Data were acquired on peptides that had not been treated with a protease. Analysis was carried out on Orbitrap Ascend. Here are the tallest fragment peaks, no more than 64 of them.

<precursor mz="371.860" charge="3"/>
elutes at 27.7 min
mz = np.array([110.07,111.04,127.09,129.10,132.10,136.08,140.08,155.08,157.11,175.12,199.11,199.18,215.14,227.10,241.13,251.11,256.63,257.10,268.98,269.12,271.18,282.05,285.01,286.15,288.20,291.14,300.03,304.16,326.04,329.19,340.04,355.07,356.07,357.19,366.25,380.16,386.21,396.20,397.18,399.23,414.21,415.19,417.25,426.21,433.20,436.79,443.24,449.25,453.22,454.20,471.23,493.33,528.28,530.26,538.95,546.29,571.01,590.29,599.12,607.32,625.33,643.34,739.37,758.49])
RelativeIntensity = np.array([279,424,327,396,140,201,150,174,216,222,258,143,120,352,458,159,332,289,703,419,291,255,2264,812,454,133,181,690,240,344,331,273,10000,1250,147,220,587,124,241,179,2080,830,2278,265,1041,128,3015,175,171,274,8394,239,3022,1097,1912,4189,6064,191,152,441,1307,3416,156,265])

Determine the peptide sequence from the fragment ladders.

A neutral mass of 1112.558 Da follows from the precursor at m/z 371.860 with charge 3+.

y ions, from the C-terminus, starting at water plus a proton (19.018):
y1 132.10: +113.08 = L/I
y2 288.20: +156.10 = R
y3 417.25: +129.05 = E
y4 546.29: +129.04 = E
y5 643.34: +97.05 = P
From the last y ion to the intact peptide (MH+): 470.23 = an unresolved gap

With a proton (1.007) as the starting point, the b ladder from the N-terminus reads:
b2 286.15: +285.14 = a gap consistent with E + R, or V + W
b3 357.19: +71.04 = A
b4 414.21: +57.02 = G
b5 471.23: +57.02 = G

Putting the steps together: [285.14]AGGPEERL. This is not a full sequence. Each L may be isoleucine.

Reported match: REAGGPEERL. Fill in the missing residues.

RE weighs 285.144, for the gap of 285.14.
Total: 1112.557 Da calculated, 1112.558 Da from the precursor.

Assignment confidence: almost certain
Marked peaks:
ion	m/z
b5	471.23
y4	546.29
y5	643.34
y4-H2O	528.28
a5	443.24
y3	417.25
b4	414.21
y5-H2O	625.33
b3	357.19
b2	286.15
a4	386.21
y2	288.20
b2-NH3	269.12
internal PE	227.10
a3	329.19
internal GP-CO	127.09
y2-NH3	271.18
b5-NH3	454.20
internal PE-CO	199.11
b4-NH3	397.18
y3-H2O	399.23
internal GP	155.08
b5-H2O	453.22
y7-H2O	739.37
y1	132.10
b4-H2O	396.20